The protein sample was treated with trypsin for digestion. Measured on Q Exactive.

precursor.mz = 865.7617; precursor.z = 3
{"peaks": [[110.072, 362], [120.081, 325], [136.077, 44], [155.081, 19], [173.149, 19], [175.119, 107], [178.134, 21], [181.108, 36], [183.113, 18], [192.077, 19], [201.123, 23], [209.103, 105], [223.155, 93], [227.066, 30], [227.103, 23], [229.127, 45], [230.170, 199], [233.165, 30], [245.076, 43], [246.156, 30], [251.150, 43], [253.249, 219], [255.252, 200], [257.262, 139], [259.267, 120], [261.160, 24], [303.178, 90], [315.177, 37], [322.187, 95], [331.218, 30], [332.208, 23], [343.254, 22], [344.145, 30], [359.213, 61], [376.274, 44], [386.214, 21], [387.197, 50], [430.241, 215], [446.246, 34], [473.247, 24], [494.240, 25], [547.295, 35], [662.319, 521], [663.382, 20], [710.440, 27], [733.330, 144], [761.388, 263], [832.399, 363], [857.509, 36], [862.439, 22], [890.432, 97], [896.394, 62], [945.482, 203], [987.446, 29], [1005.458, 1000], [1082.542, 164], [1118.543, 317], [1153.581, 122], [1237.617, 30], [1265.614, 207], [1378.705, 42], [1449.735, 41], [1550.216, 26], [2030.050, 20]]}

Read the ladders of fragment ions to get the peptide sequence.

The 3+ precursor at m/z 865.7617 corresponds to a neutral mass of 2594.263 Da.

For the y series, read from the C-terminus and start from water plus a proton (19.018):
y1 175.119: +156.101 = R
y2 246.156: +71.037 = A
y4 494.240: +248.084 = a gap, perhaps M(+15.99) + T
y ion 896.394: +402.154 = a gap, left open
MH+ - last y ion: 1698.88 = a gap, left open

b ladder, starting at 1.007 for a proton, read from the N-terminus:
b1 359.213: +358.206 = E with the terminal +229.16
b2 446.246: +87.033 = S
b3 547.295: +101.049 = T
b4 662.319: +115.024 = D
b5 761.388: +99.069 = V
b6 890.432: +129.044 = E
b7 1005.458: +115.026 = D
b8 1118.543: +113.085 = L/I
b9 1265.614: +147.071 = F
b10 1378.705: +113.091 = L/I
b11 1449.735: +71.030 = A

Given the precursor mass, the b ion at 1449.735 and the y ion at 896.394 break bonds that are 250.15 apart: a gap, perhaps H + L/I

Together the steps give [TMT6plex]-ESTDVEDLFLA[250.15 Da][402.154 Da][248.084 Da]AR, with each open stretch written as its mass. Leu and Ile weigh the same, so both are written L.

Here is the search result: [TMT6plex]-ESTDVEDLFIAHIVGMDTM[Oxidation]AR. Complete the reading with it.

250.15 = HI (calculated 250.143)
402.154 = VGMD (calculated 402.157)
248.084 = TM[Oxidation] (calculated 248.083)
The whole peptide comes to 2594.256 Da, against 2594.263 measured.

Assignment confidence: fairly high, 90%
Alternative assignments: [TMT6plex]-ESTDVEDLFIAHIVGM[Oxidation]DTMAR - very low, 10%
Fragment assignments for the first candidate: {"immonium H": 110.07, "immonium F": 120.08, "y1": 175.12, "int(AH-28)": 181.11, "int(AH)": 209.10, "int(HI-28)": 223.16, "int(ED-18)": 227.07, "y2-17": 229.13, "tag ion": 230.17, "int(LF-28)": 233.17, "int(ED)": 245.08, "y2": 246.16, "int(HI)": 251.15, "int(LF)": 261.16, "int(IAH)": 322.19, "a1": 331.22, "int(DVE)": 344.15, "b1": 359.21, "y4-64": 430.24, "b2": 446.25, "y4": 494.24, "b3": 547.30, "b4": 662.32, "y7-64": 733.33, "b5": 761.39, "y8-64": 832.40, "a6": 862.44, "b6": 890.43, "y8": 896.39, "y9-64": 945.48, "b7-18": 987.45, "b7": 1005.46, "y10-64": 1082.54, "b8": 1118.54, "y11-64": 1153.58, "a9": 1237.62, "b9": 1265.61, "b10": 1378.71, "b11": 1449.74}